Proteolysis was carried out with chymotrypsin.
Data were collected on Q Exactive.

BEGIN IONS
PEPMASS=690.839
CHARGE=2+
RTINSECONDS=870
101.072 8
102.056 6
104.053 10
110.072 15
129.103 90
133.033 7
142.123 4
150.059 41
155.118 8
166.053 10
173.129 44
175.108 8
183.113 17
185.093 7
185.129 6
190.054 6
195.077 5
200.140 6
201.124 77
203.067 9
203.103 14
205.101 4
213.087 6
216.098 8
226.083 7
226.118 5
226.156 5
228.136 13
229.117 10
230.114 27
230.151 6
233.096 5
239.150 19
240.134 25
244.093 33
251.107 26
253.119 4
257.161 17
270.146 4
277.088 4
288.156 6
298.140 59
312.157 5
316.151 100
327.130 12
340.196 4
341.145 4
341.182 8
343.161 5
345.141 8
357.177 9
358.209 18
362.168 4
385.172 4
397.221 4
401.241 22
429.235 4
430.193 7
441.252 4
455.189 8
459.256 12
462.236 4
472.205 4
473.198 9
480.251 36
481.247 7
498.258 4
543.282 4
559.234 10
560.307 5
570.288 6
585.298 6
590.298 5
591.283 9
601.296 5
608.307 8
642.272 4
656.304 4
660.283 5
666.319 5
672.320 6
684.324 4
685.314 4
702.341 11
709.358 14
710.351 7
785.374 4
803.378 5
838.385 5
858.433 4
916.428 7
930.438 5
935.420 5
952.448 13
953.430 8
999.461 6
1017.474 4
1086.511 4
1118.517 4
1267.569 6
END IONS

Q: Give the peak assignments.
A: 101.072 is imm(Q); 102.056 is imm(E); 104.053 is imm(M); 150.059 is y1; 173.129 is a2; 175.108 is int TT-CO; 183.113 is b2-H2O; 185.093 is int TT-H2O; 200.140 is int IN-CO; 201.124 is b2; 203.067 is int SD; 203.103 is int TT; 216.098 is int NE-CO; 226.083 is int NE-H2O; 228.136 is int IN; 229.117 is int DI; 230.114 is int TQ; 230.151 is int KT; 233.096 is y2-H2O; 244.093 is int NE; 251.107 is y2; 257.161 is int QK; 288.156 is a3; 298.140 is b3-H2O; 316.151 is b3; 327.130 is int NET-H2O; 340.196 is int TQK-H2O; 343.161 is int DIN; 345.141 is int NET; 357.177 is int INE; 358.209 is int TQK; 401.241 is a4; 429.235 is b4; 430.193 is int SDIN; 459.256 is int TQKT; 462.236 is y4-H2O; 472.205 is int DINE; 473.198 is int NETQ; 480.251 is y4; 543.282 is b5; 590.298 is y5-H2O; 591.283 is y5-NH3; 608.307 is y5; 672.320 is b6; 709.358 is y6; 935.420 is y8-NH3; 952.448 is y8; 1267.569 is y11

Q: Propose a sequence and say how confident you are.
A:
1) ISDINETQKTTM 0.99

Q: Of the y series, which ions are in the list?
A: y1, y2, y4, y5, y6, y8 and y11.

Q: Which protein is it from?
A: Peroxiredoxin (bcp3, A0A0K2GCR5), residues 81 to 92.

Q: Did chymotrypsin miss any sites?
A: There are none.

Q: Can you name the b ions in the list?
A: b2, b3, b4, b5 and b6.